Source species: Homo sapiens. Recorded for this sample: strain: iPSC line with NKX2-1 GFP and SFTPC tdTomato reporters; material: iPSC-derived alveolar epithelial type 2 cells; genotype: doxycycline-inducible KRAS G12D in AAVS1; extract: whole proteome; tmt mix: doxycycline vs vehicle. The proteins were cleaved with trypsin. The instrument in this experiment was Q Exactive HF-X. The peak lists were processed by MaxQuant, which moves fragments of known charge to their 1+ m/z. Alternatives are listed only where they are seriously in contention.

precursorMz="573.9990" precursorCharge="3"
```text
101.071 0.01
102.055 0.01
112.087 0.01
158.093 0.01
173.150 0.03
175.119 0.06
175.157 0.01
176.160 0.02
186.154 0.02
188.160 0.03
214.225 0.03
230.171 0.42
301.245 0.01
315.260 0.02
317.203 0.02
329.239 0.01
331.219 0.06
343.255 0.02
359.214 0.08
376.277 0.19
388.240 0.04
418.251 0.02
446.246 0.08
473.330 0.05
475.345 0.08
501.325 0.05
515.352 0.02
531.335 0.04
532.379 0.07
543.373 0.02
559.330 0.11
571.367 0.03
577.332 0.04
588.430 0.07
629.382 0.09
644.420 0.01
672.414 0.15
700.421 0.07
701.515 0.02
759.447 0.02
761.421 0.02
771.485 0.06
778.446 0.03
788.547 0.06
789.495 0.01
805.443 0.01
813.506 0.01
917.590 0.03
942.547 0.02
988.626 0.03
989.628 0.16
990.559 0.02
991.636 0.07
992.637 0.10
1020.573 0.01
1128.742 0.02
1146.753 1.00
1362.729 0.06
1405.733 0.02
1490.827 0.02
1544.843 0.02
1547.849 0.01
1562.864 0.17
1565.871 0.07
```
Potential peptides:
#1 [+229.1629]-SALQALEMDRK[+229.1629] - almost certain, 99%
Molecular formula: C68[13C]8H132N18[15N]2O22S
Theoretical neutral mass: 1718.9755 Da
Precursor error: -0.2 ppm
Bonds covered: 9 of 10
Protein's organism: Homo sapiens
What each peak is:
* 101.071 = imm(Q)
* 102.055 = imm(E)
* 112.087 = imm(R-17)
* 230.171 = intact tag
* 317.203 = b1
* 376.277 = y1
* 388.240 = b2
* 473.330 = a3
* 501.325 = b3
* 515.352 = y2-17
* 532.379 = y2
* 629.382 = b4
* 700.421 = b5
* 761.421 = y4-17
* 778.446 = y4
* 813.506 = b6
* 942.547 = b7
* 1020.573 = y6